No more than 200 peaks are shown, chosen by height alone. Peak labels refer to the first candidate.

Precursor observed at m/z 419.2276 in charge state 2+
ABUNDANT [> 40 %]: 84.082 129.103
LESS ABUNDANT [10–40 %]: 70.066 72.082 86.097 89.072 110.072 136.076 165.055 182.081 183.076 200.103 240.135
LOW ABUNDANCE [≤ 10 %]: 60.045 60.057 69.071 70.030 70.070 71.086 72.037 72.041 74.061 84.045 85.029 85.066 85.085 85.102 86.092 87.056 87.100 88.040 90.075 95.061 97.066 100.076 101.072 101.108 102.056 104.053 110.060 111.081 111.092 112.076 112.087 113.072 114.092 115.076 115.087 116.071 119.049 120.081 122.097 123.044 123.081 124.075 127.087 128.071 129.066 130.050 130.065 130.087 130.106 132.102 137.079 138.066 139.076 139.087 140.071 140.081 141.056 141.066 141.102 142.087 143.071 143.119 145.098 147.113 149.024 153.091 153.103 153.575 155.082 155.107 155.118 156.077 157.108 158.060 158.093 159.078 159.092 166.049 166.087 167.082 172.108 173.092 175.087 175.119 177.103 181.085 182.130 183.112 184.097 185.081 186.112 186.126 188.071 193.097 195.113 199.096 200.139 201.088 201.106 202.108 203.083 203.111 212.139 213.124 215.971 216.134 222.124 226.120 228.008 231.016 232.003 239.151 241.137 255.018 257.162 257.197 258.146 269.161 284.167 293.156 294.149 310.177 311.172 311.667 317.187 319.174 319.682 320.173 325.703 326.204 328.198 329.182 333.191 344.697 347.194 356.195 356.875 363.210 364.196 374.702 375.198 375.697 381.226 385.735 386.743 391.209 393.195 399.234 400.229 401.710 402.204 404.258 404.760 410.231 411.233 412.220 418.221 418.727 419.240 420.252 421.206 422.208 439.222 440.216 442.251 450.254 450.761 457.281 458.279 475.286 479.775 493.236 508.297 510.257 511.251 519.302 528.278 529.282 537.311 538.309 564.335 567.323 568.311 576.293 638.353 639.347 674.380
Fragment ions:
mz,ion
84.045,imm(E-H2O)
84.082,imm(K-NH3)
85.085,imm(K-NH3) 13C
101.072,imm(Q)
101.108,imm(K)
102.056,imm(E)
136.076,imm(Y)
137.079,imm(Y) 13C
172.108,a2
182.081,y1
183.076,b2-NH3
200.103,b2
201.106,b2 13C
310.177,y2
311.172,b3-NH3
319.682,y5++
320.173,b6-NH3++
328.198,b3
374.702,y6-H2O++
375.198,y6-NH3++
375.697,y6-NH3++ 13C
381.226,b4-H2O
399.234,b4
421.206,y3-H2O
422.208,y3-H2O 13C
439.222,y3
510.257,y4
511.251,b5-NH3
528.278,b5
529.282,b5 13C
638.353,y5
639.347,b6-NH3
Best match: AQKAEKY - confident
Formula: C37H60N10O12
Calculated mass: 836.4392 Da
Cleavages seen: 5 of 6
Source protein: Glutamine synthetase (glnA, A0A0K2G9R8)
Position in protein: 109-115
Taxon: Nitrospira moscoviensis
Precursor neutral mass: 836.441 Da
Residues the ladder does not order: A1-Q2

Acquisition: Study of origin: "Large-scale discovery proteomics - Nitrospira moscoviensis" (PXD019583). The origin of the sample is Nitrospira moscoviensis. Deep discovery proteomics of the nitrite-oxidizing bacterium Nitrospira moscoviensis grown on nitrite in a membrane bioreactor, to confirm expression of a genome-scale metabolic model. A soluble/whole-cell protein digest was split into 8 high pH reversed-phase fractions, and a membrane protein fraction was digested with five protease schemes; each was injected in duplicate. Sample conditions: strain: M-1; genome: NZ_CP011801.1; material: cells; medium: NOB mineral salts medium with nitrite; setting: membrane bioreactor, steady state; extract: membrane protein fraction (DDM solubilised). Protein cleavage by chymotrypsin. Acquisition was done on Q Exactive.